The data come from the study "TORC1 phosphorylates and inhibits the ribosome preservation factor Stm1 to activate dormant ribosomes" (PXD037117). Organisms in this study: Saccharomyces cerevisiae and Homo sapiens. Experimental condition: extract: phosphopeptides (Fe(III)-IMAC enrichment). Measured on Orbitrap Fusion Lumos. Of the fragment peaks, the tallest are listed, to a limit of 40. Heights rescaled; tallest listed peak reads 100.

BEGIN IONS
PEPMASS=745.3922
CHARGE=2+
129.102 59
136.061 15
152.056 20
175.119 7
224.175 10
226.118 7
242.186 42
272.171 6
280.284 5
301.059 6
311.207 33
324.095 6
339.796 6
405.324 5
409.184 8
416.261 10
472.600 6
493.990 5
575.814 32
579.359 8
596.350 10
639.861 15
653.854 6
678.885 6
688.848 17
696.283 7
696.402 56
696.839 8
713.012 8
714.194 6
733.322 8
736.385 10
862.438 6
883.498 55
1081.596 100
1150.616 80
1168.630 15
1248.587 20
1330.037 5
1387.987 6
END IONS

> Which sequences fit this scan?
- IKS[Phospho]PTPQEILQR	near certain

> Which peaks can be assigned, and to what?
175.119,y1
224.175,b2-H2O
226.118,internal-PQ
242.186,b2
311.207,b3-H3PO4
409.184,b3
416.261,y3
575.814,y10-H3PO4^2+
639.861,y11-H3PO4^2+
688.848,y11^2+
696.402,precursor-H3PO4^2+
736.385,precursor-H2O^2+
883.498,y7
1081.596,y9
1150.616,y10-H3PO4
1248.587,y10

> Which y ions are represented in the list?
y1, y3, y7, y9, y10 and y11.

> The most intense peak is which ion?
m/z 1081.596: y9, the last 9 residues (PTPQEILQR), charge 1+.